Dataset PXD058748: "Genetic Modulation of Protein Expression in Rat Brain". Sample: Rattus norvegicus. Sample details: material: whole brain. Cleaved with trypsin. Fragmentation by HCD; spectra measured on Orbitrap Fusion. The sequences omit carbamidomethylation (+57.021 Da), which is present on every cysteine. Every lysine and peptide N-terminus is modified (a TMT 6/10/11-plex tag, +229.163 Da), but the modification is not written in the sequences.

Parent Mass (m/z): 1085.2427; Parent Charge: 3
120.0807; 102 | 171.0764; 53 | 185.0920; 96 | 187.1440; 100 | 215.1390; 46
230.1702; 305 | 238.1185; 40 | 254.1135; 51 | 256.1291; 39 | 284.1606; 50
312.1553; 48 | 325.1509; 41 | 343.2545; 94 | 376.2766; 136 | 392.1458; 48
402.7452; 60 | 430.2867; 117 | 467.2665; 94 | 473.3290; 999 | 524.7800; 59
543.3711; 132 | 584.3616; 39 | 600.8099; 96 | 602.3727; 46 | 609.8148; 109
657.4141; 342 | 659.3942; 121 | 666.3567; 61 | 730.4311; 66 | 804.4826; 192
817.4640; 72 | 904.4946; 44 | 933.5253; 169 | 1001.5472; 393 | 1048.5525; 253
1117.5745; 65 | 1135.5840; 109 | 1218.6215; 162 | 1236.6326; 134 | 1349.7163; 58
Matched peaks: y_2 473.33; y_8 1001.55; b_4 657.41; whole tag 230.17; b_7 1048.55; b_5 804.48; b_6 933.53; b_9-H2O 1218.62; y_1 376.28; b_9 1236.63; b_3 543.37; y_4 659.39; b_2 430.29; b_8 1135.58; imm(F) 120.08; internal TL-CO 187.14; internal PS 185.09; b_1 343.25; y_6 817.46; y_5 730.43; b_8-H2O 1117.57; b_10 1349.72; internal FED 392.15; y_3 602.37; internal TL 215.14; y_7 904.49; y_3-H2O 584.36
Candidate peptides:
1. LSLNFEDSTLSTATTLESIPSSAGEPK 0.99
Formula: C136[13C]8H235N31[15N]2O51 | Theoretical neutral mass: 3252.7019 Da | Mass error: +1.3 ppm | Intensity explained: 85% | Backbone bonds with an ion: 18 of 26 | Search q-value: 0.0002 | Observed mass: 3252.706 Da